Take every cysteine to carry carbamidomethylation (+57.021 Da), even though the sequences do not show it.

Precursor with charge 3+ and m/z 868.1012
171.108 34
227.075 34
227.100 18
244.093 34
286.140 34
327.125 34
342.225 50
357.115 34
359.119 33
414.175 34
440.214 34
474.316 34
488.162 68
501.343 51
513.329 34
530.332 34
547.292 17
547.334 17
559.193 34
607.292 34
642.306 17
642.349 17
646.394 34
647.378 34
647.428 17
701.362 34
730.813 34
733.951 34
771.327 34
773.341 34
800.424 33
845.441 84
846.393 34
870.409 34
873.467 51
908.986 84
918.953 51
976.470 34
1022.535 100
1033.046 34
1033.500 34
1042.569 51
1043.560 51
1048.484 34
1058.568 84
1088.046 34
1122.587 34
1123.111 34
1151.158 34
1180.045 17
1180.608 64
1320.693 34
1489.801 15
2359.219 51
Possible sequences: {"NEDEAQVAFEDALKLEPSDGAIIK": 0.90}
Monoisotopic mass: 2601.2810 Da | Precursor mass error: +0.3 ppm | Explained intensity: 28% | Cleavages seen: 8 of 23 | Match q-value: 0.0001 | Order not fixed by the main ion series: N1-E2, Q6-V7, F9-K14, L15-D19, G20-K24
Fragment ions: y19^2+ = 1022.535 | y17^2+ = 908.986 | b4 = 488.162 | y5 = 501.343 | y16^2+ = 873.467 | y10 = 1042.569 | y22 = 2359.219 | b2 = 244.093 | b5 = 559.193 | y21^2+ = 1122.587 | b3 = 359.119

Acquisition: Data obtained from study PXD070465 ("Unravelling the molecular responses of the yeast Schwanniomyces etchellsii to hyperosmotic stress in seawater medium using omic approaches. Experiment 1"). Recorded for this sample: organism: Schwanniomyces etchellsii; strain: CECT 11406; material: yeast cells. enzyme=trypsin. Measured on TripleTOF 6600+.